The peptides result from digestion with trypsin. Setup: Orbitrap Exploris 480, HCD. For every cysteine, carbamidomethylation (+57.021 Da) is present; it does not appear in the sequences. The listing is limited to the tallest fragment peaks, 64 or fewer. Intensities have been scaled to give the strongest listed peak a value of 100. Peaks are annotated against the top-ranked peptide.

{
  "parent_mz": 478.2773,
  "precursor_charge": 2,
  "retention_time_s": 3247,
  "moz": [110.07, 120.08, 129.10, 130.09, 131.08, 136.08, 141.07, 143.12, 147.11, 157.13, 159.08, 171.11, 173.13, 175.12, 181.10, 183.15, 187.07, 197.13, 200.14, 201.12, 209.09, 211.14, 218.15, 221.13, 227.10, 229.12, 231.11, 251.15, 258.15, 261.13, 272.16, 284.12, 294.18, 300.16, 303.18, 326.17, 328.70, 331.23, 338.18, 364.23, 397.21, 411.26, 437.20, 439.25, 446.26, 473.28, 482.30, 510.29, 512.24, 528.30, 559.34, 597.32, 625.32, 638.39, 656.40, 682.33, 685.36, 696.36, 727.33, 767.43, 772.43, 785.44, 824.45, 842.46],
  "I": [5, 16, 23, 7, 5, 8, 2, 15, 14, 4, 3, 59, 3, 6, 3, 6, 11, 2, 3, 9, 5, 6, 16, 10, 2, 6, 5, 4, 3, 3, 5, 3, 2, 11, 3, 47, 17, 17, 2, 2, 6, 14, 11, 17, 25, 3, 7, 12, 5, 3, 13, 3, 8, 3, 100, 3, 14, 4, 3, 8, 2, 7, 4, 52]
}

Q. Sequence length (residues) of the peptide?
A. The peptide has 9 residues.

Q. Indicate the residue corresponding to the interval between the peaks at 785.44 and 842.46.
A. Measured gap 57.02 versus residue mass 57.02: a match to glycine (G).

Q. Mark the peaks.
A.
y6: 656.40
b2: 171.11
y8: 842.46
int. PLD: 326.17
y4: 446.26
y1-H2O: 129.10
y3: 331.23
y6++: 328.70
int. PLDI: 439.25
y2: 218.15
a2: 143.12
y1: 147.11
y5: 559.34
b5: 510.29
b3: 300.16
int. GE: 187.07
y2-NH3: 201.12
y7-H2O: 767.43
b6: 625.32
a5: 482.30
y1-NH3: 130.09
y7: 785.44
int. PL-CO: 183.15
int. PL: 211.14
b4: 397.21
int. LD: 229.12
a3: 272.16
int. EP-H2O: 209.09
y8-H2O: 824.45
int. GEP: 284.12
int. GE-CO: 159.08
y6-H2O: 638.39
a6: 597.32
y2-H2O: 200.14
int. EP: 227.10

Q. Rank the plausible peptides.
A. LGEPLDIAK
ID confidence: 99%
Runners-up: none

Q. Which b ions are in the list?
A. b2, b3, b4, b5 and b6.

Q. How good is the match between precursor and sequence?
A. The theoretical m/z is 478.2766, which gives an error of +1.5 ppm.

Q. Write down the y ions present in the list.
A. y1, y2, y3, y4, y5, y6, y7 and y8.